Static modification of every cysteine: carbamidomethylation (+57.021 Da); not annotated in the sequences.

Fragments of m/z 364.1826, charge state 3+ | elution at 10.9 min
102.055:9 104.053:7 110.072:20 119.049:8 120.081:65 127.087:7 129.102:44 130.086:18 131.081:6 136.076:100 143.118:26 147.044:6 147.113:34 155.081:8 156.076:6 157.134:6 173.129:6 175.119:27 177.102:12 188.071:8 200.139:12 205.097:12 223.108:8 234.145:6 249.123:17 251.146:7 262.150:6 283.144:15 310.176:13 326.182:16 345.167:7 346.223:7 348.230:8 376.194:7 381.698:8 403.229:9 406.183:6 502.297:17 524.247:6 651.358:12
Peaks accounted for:
imm(Y) 136.076
imm(F) 120.081
y1-H2O+ 129.102
y1+ 147.113
imm(H) 110.072
y1-NH3+ 130.086
y6++ 326.182
a2+ 283.144
y6+ 651.358
imm(E) 102.055
y7-H2O++ 381.698
int PG 155.081
int PG-CO 127.087
int PGNH 406.183
Best match: YFEPGNHVK, 90%
Error: +1.5 ppm | Intensity explained: 58% | From protein: Putative transcription elongation factor SPT5 homolog 1 (At4g08350, Q9STN3) | Protein's organism: Arabidopsis thaliana | Measured neutral mass: 1089.526 Da

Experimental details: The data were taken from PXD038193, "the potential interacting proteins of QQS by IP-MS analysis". Species: Arabidopsis thaliana. Sample conditions: material: anthers; time: flower stage 12-15; genotype: wild type; extract: anti-FLAG immunoprecipitation. Proteins were cut into peptides with trypsin. Acquisition: HCD on LTQ.